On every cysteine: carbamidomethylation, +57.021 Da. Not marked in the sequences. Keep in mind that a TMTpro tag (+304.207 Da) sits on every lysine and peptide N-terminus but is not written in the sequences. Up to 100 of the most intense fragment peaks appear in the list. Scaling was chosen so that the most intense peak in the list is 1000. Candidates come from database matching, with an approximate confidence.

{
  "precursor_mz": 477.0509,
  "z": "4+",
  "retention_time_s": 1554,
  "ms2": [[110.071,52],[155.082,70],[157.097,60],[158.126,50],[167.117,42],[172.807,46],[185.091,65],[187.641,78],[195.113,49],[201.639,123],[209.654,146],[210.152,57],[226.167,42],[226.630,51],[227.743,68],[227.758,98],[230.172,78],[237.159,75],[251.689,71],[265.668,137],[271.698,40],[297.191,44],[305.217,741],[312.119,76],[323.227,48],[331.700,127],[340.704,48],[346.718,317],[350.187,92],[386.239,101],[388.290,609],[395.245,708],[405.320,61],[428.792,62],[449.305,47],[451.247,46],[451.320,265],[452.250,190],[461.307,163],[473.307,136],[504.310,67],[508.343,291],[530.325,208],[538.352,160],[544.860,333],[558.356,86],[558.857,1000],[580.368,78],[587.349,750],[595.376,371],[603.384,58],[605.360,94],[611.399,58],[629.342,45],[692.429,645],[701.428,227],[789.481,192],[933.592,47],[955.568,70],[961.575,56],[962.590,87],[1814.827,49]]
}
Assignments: 451.320 is y(1) +K, 226.167 is y(1)^2, 508.343 is y(2) +G, 595.376 is y(3) +S, 692.429 is y(4) +P, 346.718 is y(4)^2, 789.481 is y(5) +P, 395.245 is y(5)^2, 611.399 is y(6)^2 +K, 473.307 is b(2) +PA, 530.325 is b(3) +G, 587.349 is b(4) +G, 558.857 is b(6)^2 +PK, 386.239 is y(5)-H2O^2, 155.082 is int GP, 157.097 is int PS-CO, 167.117 is int PP-CO, 185.091 is int PS, 195.113 is int PP, 305.217 is tag ion
Peptide: PAGGPKPPSGK
Reliability: 99%
Mass error: +4.2 ppm
Cleavages seen: 9 of 10
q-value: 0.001
Protein match: T-complex protein 1 subunit theta (CCT8, P50990)
Protein's organism: Homo sapiens
Order not shown by the fragments: P1-A2

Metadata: The sample derives from Homo sapiens. Conditions of this sample: material: cells. Protease used: trypsin. Fragmentation method: HCD.